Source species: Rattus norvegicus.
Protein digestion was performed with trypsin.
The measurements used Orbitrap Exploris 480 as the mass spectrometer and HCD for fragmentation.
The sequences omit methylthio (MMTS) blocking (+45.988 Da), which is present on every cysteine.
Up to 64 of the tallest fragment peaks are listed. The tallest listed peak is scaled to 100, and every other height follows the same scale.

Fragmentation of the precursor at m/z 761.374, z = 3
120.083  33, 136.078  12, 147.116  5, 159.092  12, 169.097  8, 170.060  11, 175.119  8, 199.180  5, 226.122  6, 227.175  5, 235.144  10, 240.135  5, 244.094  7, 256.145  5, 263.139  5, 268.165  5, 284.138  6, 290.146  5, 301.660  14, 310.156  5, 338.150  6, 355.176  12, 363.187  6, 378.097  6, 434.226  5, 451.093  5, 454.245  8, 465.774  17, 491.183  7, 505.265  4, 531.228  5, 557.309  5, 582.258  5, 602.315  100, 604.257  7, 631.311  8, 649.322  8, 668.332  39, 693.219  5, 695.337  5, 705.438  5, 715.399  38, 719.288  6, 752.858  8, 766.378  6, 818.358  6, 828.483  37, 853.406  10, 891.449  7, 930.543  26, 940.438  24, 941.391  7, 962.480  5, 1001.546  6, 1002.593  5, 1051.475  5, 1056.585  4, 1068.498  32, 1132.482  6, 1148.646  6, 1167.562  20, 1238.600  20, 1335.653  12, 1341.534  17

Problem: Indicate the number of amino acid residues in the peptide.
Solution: The peptide has 21 residues.

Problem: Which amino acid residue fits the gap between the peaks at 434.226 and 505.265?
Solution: A residue mass of 71.037, that of alanine (A), matches the observed gap of 71.039.

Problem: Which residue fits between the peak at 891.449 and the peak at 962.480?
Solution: The gap comes to 71.031. The residue that fits is alanine (A), residue mass 71.037.

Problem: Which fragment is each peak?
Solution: y6 (602.315) | y7 (715.399) | y8 (828.483) | b12 (1341.534) | y6^2+ (301.660) | Imm-Y (136.078) | a2 (235.144) | b6 (649.322) | b6-H2O (631.311) | b8 (891.449) | y3 (363.187) | b2 (263.139) | y1 (147.116) | internal-PAA (240.135) | internal-ADCD (451.093) | b9 (962.480) | y4 (434.226) | y5 (505.265) | y10 (1056.585)

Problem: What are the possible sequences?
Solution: VYEGSILEADCDILIPAASEK [0.99]
Apparently also in the isolation window: DM[+15.9949]DLIDVNEAFAPQFLAVQK [z=3] - b3 (378.097) | b4 (491.183) | b6 (719.288) | b7 (818.358) | y8 (930.543) | b10 (1132.482) | y10 (1148.646)